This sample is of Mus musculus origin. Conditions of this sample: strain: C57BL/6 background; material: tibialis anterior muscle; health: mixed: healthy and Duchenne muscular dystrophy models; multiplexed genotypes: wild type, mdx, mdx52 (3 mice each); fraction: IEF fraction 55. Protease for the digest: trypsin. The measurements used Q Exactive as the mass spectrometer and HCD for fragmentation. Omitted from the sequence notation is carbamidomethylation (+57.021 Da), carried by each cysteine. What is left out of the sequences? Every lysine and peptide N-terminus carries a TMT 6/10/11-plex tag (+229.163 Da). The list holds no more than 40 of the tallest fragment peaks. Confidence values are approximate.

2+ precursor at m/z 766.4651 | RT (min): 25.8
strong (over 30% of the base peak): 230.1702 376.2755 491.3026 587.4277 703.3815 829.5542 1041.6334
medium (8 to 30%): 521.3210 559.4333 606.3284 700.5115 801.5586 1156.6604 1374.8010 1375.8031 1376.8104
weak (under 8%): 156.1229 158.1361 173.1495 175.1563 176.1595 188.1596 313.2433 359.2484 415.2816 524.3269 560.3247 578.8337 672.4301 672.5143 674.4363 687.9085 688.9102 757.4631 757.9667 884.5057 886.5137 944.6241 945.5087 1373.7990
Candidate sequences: {"KLEPN[Deamidated]DK": "99%"}
Mods: deamidation on N5
Chemical formula: C60[13C]12H121N12[15N]3O20
Share of listed intensity explained: 81%
Protein: Titin (Ttn, A2ASS6)
Position in protein: 14023-14029
Organism: Mus musculus
Interpreted peaks: 376.2755 [y1], 491.3026 [y2], 606.3284 [y3], 703.3815 [y4], 945.5087 [y6], 587.4277 [b1], 700.5115 [b2], 829.5542 [b3], 1041.6334 [b5], 521.3210 [b5(2+)], 1156.6604 [b6], 578.8337 [b6(2+)], 359.2484 [y1-17], 559.4333 [a1], 672.5143 [a2], 801.5586 [a3], 757.4631 [precursor-18(2+)], 230.1702 [whole tag], 757.9667 [precursor-18(2+) isotope]